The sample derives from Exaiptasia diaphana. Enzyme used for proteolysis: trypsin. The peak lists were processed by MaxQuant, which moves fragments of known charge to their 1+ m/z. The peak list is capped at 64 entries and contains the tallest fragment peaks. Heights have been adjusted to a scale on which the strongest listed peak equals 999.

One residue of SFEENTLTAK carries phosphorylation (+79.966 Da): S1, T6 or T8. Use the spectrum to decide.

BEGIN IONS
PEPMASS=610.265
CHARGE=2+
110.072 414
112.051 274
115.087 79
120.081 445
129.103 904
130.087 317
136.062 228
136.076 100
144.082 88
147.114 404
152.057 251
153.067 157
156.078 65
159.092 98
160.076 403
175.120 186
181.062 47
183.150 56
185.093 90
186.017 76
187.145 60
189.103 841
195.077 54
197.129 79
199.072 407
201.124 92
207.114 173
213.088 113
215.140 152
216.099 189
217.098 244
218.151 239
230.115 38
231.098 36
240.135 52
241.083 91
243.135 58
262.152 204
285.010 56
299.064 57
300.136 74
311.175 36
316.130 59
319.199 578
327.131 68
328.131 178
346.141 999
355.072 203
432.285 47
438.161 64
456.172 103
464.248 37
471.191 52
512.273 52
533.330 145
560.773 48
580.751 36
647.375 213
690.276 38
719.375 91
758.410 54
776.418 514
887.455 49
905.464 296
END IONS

Ion(s) y6 at 647.375, y7 at 776.418 and y8 at 905.464: match for S1, no match for T6. y3 at 319.199, y7 at 776.418 and y8 at 905.464 will fit S1 but will not fit T8. The modification is on S1: S(+79.97)FEENTLTAK.

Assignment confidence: firm
Marked peaks:
ion	m/z
b3-H3PO4	346.14
y1-H2O	129.10
y3	319.20
y7	776.42
F immonium	120.08
y1	147.11
y1-NH3	130.09
y8	905.46
b2-H3PO4	217.10
y2	218.15
y6	647.38
y5	533.33
y2-NH3	201.12
y7-H2O	758.41
y8-H2O	887.46
y4	432.29
b6-H3PO4	690.28